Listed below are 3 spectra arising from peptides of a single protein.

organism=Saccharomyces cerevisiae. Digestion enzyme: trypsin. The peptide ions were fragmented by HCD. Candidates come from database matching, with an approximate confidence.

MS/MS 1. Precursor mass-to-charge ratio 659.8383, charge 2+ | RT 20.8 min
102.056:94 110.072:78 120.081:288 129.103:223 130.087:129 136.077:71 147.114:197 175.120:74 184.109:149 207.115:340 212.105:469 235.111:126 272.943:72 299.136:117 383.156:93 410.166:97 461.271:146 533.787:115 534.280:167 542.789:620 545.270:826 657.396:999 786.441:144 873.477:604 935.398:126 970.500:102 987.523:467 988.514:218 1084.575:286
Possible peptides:
1. FSPNSEPVNTVK [secure]
Matched peaks: 147.114: y1+ | 461.271: y4+ | 657.396: y6+ | 786.441: y7+ | 873.477: y8+ | 987.523: y9+ | 1084.575: y10+ | 542.789: y10++ | 235.111: b2+ | 129.103: y1-H2O+ | 130.087: y1-NH3+ | 970.500: y9-NH3+ | 533.787: y10-H2O++ | 534.280: y10-NH3++ | 207.115: a2+ | 184.109: internal-PN-CO | 212.105: internal-PN | 299.136: internal-SPN | 102.056: imm(E) | 120.081: imm(F)

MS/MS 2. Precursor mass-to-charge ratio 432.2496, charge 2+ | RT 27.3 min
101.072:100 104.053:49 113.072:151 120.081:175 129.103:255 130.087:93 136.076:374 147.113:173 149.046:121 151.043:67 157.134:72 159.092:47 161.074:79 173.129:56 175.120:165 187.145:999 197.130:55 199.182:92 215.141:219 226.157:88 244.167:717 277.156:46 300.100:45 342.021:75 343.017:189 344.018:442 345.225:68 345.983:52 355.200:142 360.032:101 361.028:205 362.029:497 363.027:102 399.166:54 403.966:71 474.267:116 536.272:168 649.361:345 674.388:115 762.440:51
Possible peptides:
1. TLIYEPK [secure]
Matched peaks: 147.113: y1+ | 244.167: y2+ | 536.272: y4+ | 649.361: y5+ | 762.440: y6+ | 215.141: b2+ | 129.103: y1-H2O+ | 130.087: y1-NH3+ | 226.157: y2-H2O+ | 355.200: y3-H2O+ | 197.130: b2-H2O+ | 187.145: a2+ | 277.156: internal-IY | 136.076: imm(Y)

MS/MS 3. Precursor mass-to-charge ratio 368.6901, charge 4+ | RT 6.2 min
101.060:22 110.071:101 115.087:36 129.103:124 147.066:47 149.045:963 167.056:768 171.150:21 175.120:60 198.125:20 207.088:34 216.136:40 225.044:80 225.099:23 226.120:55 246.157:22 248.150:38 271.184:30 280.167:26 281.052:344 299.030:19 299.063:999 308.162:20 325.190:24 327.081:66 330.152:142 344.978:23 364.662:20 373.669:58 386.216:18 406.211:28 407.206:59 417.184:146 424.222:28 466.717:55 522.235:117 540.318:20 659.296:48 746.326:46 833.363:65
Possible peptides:
1. SKPQVVSSHDTMR [secure]
Matched peaks: 175.120: y1+ | 407.206: y3+ | 522.235: y4+ | 659.296: y5+ | 330.152: y5++ | 746.326: y6+ | 373.669: y6++ | 833.363: y7+ | 417.184: y7++ | 466.717: y8++ | 216.136: b2+ | 540.318: b5+ | 364.662: y6-H2O++ | 198.125: b2-H2O+ | 424.222: b4-NH3+ | 325.190: internal-PQV | 110.071: imm(H)

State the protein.
Mitochondrial chaperone TCM62 (TCM62, P38228).

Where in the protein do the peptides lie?
TLIYEPK (56-62), SKPQVVSSHDTMR (65-77), FSPNSEPVNTVK (518-529).

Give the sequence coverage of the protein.
That is 32 of 572 residues, so 6%.